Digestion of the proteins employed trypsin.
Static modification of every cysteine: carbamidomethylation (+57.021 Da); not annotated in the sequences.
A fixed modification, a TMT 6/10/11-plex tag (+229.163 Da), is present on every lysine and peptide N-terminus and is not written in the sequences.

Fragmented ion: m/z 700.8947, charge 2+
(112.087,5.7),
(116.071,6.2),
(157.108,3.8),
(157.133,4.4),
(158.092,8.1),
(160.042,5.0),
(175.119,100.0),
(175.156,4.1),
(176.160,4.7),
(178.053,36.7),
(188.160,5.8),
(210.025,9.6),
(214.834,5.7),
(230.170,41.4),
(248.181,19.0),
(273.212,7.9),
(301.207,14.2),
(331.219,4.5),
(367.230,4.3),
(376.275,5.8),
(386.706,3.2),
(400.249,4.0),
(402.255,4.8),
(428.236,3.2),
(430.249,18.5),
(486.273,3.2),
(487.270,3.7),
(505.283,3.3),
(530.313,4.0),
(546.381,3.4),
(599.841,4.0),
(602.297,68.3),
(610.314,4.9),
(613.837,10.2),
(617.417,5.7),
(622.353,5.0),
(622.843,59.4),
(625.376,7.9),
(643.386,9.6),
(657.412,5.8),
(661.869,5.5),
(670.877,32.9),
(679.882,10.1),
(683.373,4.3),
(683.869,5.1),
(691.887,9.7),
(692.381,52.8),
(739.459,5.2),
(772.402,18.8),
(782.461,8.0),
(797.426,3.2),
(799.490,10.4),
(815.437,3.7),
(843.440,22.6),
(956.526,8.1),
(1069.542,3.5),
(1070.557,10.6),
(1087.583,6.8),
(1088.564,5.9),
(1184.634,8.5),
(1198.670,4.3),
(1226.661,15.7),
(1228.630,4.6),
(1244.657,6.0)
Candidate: AEGDVAALNRR
Probability correct: 99%
Other contenders: n/a
Elemental formula: C55[13C]4H102N19[15N]O19
Monoisotopic mass: 1399.7735 Da
Share of listed intensity explained: 58%
Bonds covered: 9 of 10
Protein: Tropomyosin alpha-4 chain (TPM4, P67936)
Location: 45-55
Taxon: Homo sapiens
Measured neutral mass: 1399.775 Da
Fragment matches:
* 175.119 = y(1)+
* 331.219 = y(2)+
* 799.490 = y(7)+
* 400.249 = y(7)++
* 486.273 = y(9)++
* 301.207 = b(1)+
* 430.249 = b(2)+
* 487.270 = b(3)+
* 602.297 = b(4)+
* 772.402 = b(6)+
* 843.440 = b(7)+
* 956.526 = b(8)+
* 1070.557 = b(9)+
* 1226.661 = b(10)+
* 613.837 = b(10)++
* 157.108 = y(1)-H2O+
* 158.092 = y(1)-NH3+
* 428.236 = y(3)-NH3+
* 782.461 = y(7)-NH3+
* 273.212 = a(1)+
* 402.255 = a(2)+
* 1198.670 = a(10)+
* 691.887 = precursor-H2O++
* 692.381 = precursor-NH3++
* 112.087 = imm R-NH3
* 230.170 = tag ion